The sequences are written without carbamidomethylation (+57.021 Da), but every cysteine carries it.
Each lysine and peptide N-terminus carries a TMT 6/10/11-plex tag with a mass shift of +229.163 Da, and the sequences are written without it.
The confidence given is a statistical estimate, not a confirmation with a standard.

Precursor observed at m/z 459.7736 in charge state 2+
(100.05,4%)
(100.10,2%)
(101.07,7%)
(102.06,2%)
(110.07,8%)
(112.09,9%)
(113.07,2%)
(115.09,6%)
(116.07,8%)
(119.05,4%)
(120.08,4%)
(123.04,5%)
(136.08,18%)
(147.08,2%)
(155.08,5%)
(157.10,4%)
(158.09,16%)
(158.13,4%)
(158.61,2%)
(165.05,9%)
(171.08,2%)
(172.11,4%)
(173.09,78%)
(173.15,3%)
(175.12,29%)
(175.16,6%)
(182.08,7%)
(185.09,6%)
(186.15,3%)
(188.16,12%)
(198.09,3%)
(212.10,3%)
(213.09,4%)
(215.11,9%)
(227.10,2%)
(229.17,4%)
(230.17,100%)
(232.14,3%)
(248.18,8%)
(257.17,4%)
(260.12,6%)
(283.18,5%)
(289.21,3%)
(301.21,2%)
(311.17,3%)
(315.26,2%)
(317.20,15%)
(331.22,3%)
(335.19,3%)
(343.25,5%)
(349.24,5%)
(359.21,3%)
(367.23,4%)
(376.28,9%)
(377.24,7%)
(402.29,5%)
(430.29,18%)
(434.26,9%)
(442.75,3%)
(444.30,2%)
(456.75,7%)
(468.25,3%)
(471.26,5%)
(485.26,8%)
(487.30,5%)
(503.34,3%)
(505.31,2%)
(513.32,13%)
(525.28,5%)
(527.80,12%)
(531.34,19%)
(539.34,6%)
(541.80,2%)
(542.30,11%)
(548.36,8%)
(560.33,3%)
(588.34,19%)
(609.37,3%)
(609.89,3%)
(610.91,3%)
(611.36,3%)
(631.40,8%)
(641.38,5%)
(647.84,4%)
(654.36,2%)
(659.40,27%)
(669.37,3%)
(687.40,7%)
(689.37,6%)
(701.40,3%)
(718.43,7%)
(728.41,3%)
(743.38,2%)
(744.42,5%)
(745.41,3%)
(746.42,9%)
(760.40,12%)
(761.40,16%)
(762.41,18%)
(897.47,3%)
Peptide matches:
1) FGPGVGR (confidence 95%)
Theoretical neutral mass: 917.5286 Da
Precursor error: +4.4 ppm
Matched intensity: 30%
From protein: SRCR domain-containing protein (PRSS12, A0ABI7X0T3)
Location: 456-462
Fragment assignments:
- 112.09: imm(R-NH3)
- 120.08: imm(F)
- 158.09: y1-NH3
- 175.12: y1
- 215.11: y2-NH3
- 230.17: tag ion
- 232.14: y2
- 349.24: a1
- 377.24: b1
- 434.26: b2
- 468.25: y5-NH3
- 525.28: y6-NH3
- 542.30: y6
- 588.34: b4
- 687.40: b5
- 744.42: b6

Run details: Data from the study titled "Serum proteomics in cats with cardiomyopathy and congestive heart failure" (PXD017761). The material is from Felis catus. The sample: material: serum. The enzyme used for digestion was trypsin. Mass spectrometer: Q Exactive.